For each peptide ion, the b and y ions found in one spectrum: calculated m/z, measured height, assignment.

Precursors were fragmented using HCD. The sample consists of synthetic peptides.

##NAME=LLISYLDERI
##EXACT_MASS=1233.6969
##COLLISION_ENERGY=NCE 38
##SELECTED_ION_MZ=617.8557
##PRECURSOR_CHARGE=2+
idx;M/Z;RA;annotation
1;132.1019;12;y1
2;227.1754;823;b2
3;288.2030;166;y2
4;340.2595;30;b3
5;417.2456;856;y3
6;427.2915;16;b4
7;532.2725;218;y4
8;645.3566;198;y5
9;808.4199;253;y6
10;895.4520;999;y7
11;1008.5360;571;y8
12;1103.6095;7;b9
13;1121.6201;72;y9

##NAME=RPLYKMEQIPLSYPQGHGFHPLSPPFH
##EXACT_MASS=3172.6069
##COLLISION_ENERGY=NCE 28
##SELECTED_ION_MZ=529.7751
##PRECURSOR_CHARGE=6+
idx;M/Z;RA;annotation
1;156.0768;825;y1
2;249.1290;57;y4++
3;254.1611;163;b2
4;303.1452;100;y2
5;360.1871;91;y9+++
6;367.2452;191;b3
7;395.2256;63;b6++
8;397.7134;352;y7++
9;400.1979;126;y3
10;459.7469;274;b7++
11;497.2507;685;y4
12;518.9249;876;y14+++
13;523.7762;999;b8++
14;568.2878;104;y10++
15;573.2793;115;y15+++
16;580.3182;706;b9++
17;584.2827;295;y5
18;602.2900;208;y16+++
19;628.8446;84;b10++
20;636.8173;91;y11++
21;639.9847;105;y17+++
22;658.4035;56;b5
23;665.3280;236;y12++
24;672.3356;654;y18+++
25;697.3668;99;y6
26;729.3573;149;y13++
27;777.8837;903;y14++
28;794.4196;303;y7
29;859.4153;113;y15++
30;902.9313;212;y16++
31;918.4866;57;b7
32;931.4785;93;y8
33;959.4734;100;y17++

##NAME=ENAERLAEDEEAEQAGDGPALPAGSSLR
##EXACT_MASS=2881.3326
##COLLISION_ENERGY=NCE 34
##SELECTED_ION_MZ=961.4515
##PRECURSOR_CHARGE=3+
idx;M/Z;RA;annotation
1;175.1190;129;y1
2;244.0928;27;b2
3;288.2030;23;y2
4;315.1299;16;b3
5;344.1928;72;y7++
6;375.2350;31;y3
7;462.2671;28;y4
8;519.2885;82;y5
9;579.2571;17;b10++
10;590.3256;80;y6
11;600.2736;40;b5
12;643.7784;35;b11++
13;679.2969;33;b12++
14;687.3784;999;y7
15;713.3577;31;b6
16;784.3948;66;b7
17;800.4625;89;y8
18;843.3661;37;b15++
19;871.4996;35;y9
20;913.4374;74;b8
21;968.5524;165;y10
22;1025.5739;259;y11
23;1028.4644;104;b9
24;1140.6007;39;y12
25;1157.5070;79;b10
26;1197.6222;165;y13
27;1268.6593;88;y14
28;1286.5496;80;b11
29;1357.5867;56;b12
30;1396.7179;16;y15
31;1486.6293;73;b13
32;1614.6877;25;b14

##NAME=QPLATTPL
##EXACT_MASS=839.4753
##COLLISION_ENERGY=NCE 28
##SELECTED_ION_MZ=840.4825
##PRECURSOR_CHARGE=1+
idx;M/Z;RA;annotation
1;226.1186;106;b2
2;229.1547;885;y2
3;330.2024;377;y3
4;339.2027;393;b3
5;410.2398;276;b4
6;431.2500;33;y4
7;502.2871;34;y5
8;511.2875;381;b5
9;612.3351;999;b6
10;615.3712;36;y6
11;709.3879;61;b7
12;712.4240;73;y7

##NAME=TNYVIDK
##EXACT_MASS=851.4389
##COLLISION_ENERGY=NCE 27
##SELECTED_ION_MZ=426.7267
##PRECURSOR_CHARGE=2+
idx;M/Z;RA;annotation
1;147.1128;267;y1
2;216.0979;604;b2
3;237.6497;3;y4++
4;262.1397;569;y2
5;319.1814;28;y5++
6;375.2238;863;y3
7;379.1612;125;b3
8;474.2922;430;y4
9;478.2296;24;b4
10;637.3555;999;y5
11;751.3985;300;y6

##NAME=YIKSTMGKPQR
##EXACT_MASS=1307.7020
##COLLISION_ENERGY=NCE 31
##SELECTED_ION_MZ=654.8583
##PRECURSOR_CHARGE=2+
idx;M/Z;RA;annotation
1;175.1190;82;y1
2;277.1547;107;b2
3;400.2303;220;y3
4;452.7371;41;y8++
5;492.2816;108;b4
6;516.7845;999;y9++
7;573.3266;146;y10++
8;585.3467;190;y5
9;716.3872;160;y6
10;817.4349;245;y7
11;904.4669;671;y8
12;909.4863;72;b8
13;1032.5619;414;y9
14;1134.5975;35;b10

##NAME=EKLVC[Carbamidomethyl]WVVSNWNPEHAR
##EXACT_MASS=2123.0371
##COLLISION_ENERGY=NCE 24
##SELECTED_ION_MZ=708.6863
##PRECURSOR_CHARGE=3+
idx;M/Z;RA;annotation
1;175.1190;54;y1
2;192.1111;21;y3++
3;246.1561;84;y2
4;258.1448;95;b2
5;305.1588;285;y5++
6;362.1803;113;y6++
7;371.2289;182;b3
8;383.2150;103;y3
9;408.7073;15;b6++
10;455.2199;103;y7++
11;458.2415;48;b7++
12;470.2973;136;b4
13;507.7757;33;b8++
14;512.2414;97;y8++
15;551.2917;18;b9++
16;555.7574;171;y9++
17;605.2916;137;y10++
18;608.3132;22;b10++
19;609.3104;999;y5
20;630.3279;63;b5
21;654.8258;86;y11++
22;701.3528;87;b11++
23;723.3533;430;y6
24;747.8655;127;y12++
25;758.3743;57;b12++
26;816.4073;68;b6
27;827.8808;384;y13++
28;877.4150;258;y14++
29;909.4326;136;y7
30;915.4757;115;b7
31;933.9570;378;y15++
32;939.9514;26;b15++
33;975.4700;15;b16++
34;998.0045;9;y16++
35;1014.5441;97;b8
36;1023.4755;70;y8
37;1101.5762;29;b9
38;1110.5076;157;y9
39;1209.5759;83;y10
40;1215.6190;116;b10
41;1308.6444;16;y11
42;1401.6984;26;b11
43;1515.7413;36;b12

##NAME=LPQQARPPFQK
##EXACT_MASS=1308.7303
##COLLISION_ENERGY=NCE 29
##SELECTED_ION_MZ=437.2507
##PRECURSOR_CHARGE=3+
idx;M/Z;RA;annotation
1;147.1128;161;y1
2;211.1441;65;b2
3;275.1714;34;y2
4;308.6763;16;y5++
5;347.7034;28;b6++
6;386.7269;18;y6++
7;422.2398;58;y3
8;422.2454;58;y7++
9;486.2747;150;y8++
10;518.2903;26;b9++
11;550.3040;277;y9++
12;582.3196;63;b10++
13;598.8304;999;y10++
14;616.3453;121;y5
15;772.4464;22;y6
16;843.4835;44;y7
17;971.5421;74;y8

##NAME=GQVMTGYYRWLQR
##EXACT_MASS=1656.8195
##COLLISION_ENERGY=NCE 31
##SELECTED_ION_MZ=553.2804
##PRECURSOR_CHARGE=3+
idx;M/Z;RA;annotation
1;175.1190;82;y1
2;186.0873;423;b2
3;285.1557;79;b3
4;303.1775;9;y2
5;379.7246;9;y5++
6;416.1962;4;b4
7;416.2616;8;y3
8;461.2563;24;y6++
9;542.7880;20;y7++
10;571.2987;128;y8++
11;574.2654;4;b6
12;602.3409;20;y4
13;621.8226;457;y9++
14;678.3319;47;b11++
15;687.3428;918;y10++
16;736.8770;999;y11++

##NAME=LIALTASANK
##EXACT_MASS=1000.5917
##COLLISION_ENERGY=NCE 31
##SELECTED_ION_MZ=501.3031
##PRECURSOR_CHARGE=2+
idx;M/Z;RA;annotation
1;147.1128;13;y1
2;227.1754;378;b2
3;261.1557;85;y2
4;296.1585;1;y6++
5;298.2125;205;b3
6;332.1928;61;y3
7;352.7005;2;y7++
8;411.2966;7;b4
9;419.2249;112;y4
10;444.7611;2;y9++
11;490.2620;116;y5
12;512.3442;2;b5
13;591.3097;329;y6
14;704.3937;208;y7
15;775.4308;999;y8
16;888.5149;64;y9

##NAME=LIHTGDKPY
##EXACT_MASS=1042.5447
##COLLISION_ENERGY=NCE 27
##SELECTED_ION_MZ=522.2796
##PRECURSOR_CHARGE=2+
idx;M/Z;RA;annotation
1;182.0812;5;y1
2;227.1754;38;b2
3;279.1339;262;y2
4;364.2343;179;b3
5;383.2163;3;b7++
6;407.2289;23;y3
7;409.1956;999;y7++
8;431.7427;48;b8++
9;465.2820;47;b4
10;465.7376;85;y8++
11;579.2773;89;y5
12;637.3304;37;b6
13;680.3250;223;y6
14;765.4254;91;b7
15;817.3839;187;y7
16;930.4680;8;y8

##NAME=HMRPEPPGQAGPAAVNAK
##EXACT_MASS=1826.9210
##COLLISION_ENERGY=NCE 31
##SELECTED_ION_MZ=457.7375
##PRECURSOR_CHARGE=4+
idx;M/Z;RA;annotation
1;147.1128;343;y1
2;216.1343;68;y4++
3;218.1499;38;y2
4;269.1067;52;b2
5;326.1552;60;b5++
6;332.1928;192;y3
7;335.6978;570;y7++
8;364.2085;38;y8++
9;367.8468;49;b10+++
10;374.6816;376;b6++
11;423.2080;61;b7++
12;425.2078;75;b3
13;431.2613;122;y4
14;451.7187;688;b8++
15;502.2984;243;y5
16;515.7480;999;b9++
17;522.2606;39;b4
18;551.2665;191;b10++
19;561.2791;129;b17+++
20;564.2946;62;y17+++
21;573.3355;427;y6
22;579.7773;339;b11++
23;651.3032;195;b5
24;670.3882;546;y7
25;727.4097;170;y8
26;748.3559;67;b6
27;902.4301;90;b8

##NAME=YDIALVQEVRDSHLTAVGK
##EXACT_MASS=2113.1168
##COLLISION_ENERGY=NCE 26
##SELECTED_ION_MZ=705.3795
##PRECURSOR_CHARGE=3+
idx;M/Z;RA;annotation
1;147.1128;19;y1
2;204.1343;47;y2
3;279.0975;394;b2
4;392.1816;195;b3
5;406.7349;15;y8++
6;463.2187;132;b4
7;475.2875;38;y5
8;542.2989;16;y10++
9;576.3028;86;b5
10;591.8331;55;y11++
11;656.3544;79;y12++
12;675.3712;55;b6
13;720.3837;292;y13++
14;763.8835;25;b13++
15;769.9179;594;y14++
16;826.4600;677;y15++
17;861.9785;999;y16++
18;870.9494;44;b15++
19;906.4680;43;b16++
20;918.5205;538;y17++
21;927.4894;22;y9
22;976.0340;273;y18++

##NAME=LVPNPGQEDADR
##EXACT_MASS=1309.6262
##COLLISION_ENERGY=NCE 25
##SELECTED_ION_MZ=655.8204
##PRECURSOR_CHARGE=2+
idx;M/Z;RA;annotation
1;175.1190;8;y1
2;213.1598;30;b2
3;290.1459;1;y2
4;310.2125;1;b3
5;361.1830;8;y3
6;424.2554;2;b4
7;444.1963;69;y8++
8;476.2100;5;y4
9;501.2178;17;y9++
10;549.7441;999;y10++
11;599.2784;15;y11++
12;605.2526;6;y5
13;733.3111;4;y6
14;790.3326;9;y7
15;887.3854;172;y8
16;1001.4283;12;y9
17;1098.4811;106;y10